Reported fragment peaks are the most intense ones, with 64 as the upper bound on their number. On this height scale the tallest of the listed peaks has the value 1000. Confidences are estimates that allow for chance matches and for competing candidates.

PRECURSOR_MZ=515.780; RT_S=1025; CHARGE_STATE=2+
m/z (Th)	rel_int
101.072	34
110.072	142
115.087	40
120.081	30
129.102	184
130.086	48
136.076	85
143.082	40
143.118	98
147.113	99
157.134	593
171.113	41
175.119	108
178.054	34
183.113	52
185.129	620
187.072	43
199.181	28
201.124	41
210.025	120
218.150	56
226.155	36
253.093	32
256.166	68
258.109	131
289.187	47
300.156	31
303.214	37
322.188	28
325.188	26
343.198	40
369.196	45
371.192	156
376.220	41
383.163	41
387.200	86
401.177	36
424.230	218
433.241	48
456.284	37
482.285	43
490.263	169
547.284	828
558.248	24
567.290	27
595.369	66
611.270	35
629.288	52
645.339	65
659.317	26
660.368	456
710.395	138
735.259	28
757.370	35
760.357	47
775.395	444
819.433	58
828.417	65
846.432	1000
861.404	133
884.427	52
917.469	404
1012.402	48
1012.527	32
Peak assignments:
m/z 147.113: y1 +K
m/z 218.150: y2 +A
m/z 289.187: y3 +A
m/z 376.220: y4 +S
m/z 433.241: y5 +G
m/z 490.263: y6 +G
m/z 547.284: y7 +G
m/z 660.368: y8 +L
m/z 775.395: y9 +D
m/z 846.432: y10 +A
m/z 917.469: y11 +A
m/z 185.129: b2 +LA
m/z 256.166: b3 +A
m/z 371.192: b4 +D
m/z 129.102: y1-H2O
m/z 130.086: y1-NH3
m/z 201.124: y2-NH3
m/z 828.417: y10-H2O
m/z 157.134: a2
m/z 343.198: a4
m/z 115.087: internal-AA-CO
m/z 143.082: internal-AA
m/z 143.118: internal-LG-CO
m/z 171.113: internal-LG
m/z 187.072: internal-AD
m/z 258.109: internal-AAD
m/z 300.156: internal-ADL
Best candidate: LAADLGGGSAAK
Match confidence: almost certain, 99%
Modifications: none
Share of listed intensity explained: 73%
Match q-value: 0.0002
Protein match: ATP synthase subunit beta (ACA1_367940, L8GXZ0)
Protein positions: 543-554
Taxon: Acanthamoeba castellanii
Residues the ladder does not order: none

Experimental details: organism=Acanthamoeba castellanii str. Neff. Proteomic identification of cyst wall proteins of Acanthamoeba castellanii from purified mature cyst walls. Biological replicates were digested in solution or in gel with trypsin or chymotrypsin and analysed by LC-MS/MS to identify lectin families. Experimental condition: strain: Neff; material: purified mature cyst walls. Protein digestion was performed with trypsin.